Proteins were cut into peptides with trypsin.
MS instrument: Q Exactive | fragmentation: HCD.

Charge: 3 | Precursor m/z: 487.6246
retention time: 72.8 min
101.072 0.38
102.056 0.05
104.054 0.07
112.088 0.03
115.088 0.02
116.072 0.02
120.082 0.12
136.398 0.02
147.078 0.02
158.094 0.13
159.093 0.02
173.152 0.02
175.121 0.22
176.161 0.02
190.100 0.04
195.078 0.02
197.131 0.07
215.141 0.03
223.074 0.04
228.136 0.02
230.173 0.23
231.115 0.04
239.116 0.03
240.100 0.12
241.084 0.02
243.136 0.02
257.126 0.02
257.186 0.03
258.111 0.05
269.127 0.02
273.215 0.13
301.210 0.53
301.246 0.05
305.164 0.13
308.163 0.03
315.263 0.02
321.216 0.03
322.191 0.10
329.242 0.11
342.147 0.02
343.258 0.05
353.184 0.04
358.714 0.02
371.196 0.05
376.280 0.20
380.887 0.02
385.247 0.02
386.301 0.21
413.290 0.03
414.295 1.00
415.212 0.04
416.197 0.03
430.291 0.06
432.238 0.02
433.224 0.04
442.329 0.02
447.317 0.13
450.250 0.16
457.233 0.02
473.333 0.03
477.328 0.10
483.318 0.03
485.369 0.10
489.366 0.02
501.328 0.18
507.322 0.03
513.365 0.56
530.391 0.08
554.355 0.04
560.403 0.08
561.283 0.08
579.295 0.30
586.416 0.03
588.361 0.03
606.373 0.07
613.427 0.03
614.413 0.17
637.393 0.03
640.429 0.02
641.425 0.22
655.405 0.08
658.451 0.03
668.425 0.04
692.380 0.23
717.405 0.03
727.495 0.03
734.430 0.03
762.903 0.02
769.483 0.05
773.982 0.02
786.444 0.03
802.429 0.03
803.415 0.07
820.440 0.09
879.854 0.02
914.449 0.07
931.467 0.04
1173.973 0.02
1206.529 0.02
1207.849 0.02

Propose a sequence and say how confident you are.
(tmt)-ALVQQLEQFR
Assignment confidence: 0.99
Alternative assignments: none

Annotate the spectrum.
y1 at 175.121, y2 at 322.191, y3 at 450.250, y4 at 579.295, y5 at 692.380, y6 at 820.440, b1 at 301.210, b2 at 414.295, b3 at 513.365, b4 at 641.425, b5 at 769.483, y1-NH3 at 158.094, y2-NH3 at 305.164, y3-H2O at 432.238, y3-NH3 at 433.224, y4-H2O at 561.283, y6-H2O at 802.429, y6-NH3 at 803.415, y7-NH3 at 931.467, a1 at 273.215, a2 at 386.301, a3 at 485.369, a4 at 613.427, internal LE-CO at 215.141, internal VQ at 228.136, internal EQ-H2O at 240.100, internal LE at 243.136, internal QQ at 257.126, internal EQ at 258.111, internal QLE-H2O at 353.184, internal QLE at 371.196, imm Q at 101.072, imm E at 102.056, imm R-NH3 at 112.088, imm F at 120.082, tag ion at 230.173

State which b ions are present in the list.
b1, b2, b3, b4 and b5.

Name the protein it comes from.
Apolipoprotein A-IV (Apoa4, P06728, Mus musculus), residues 317 to 326.

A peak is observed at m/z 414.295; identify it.
You are looking at b2 at m/z 414.295, which corresponds to the first 2 residues (AL), charge 1+.

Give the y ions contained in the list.
y1, y2, y3, y4, y5 and y6.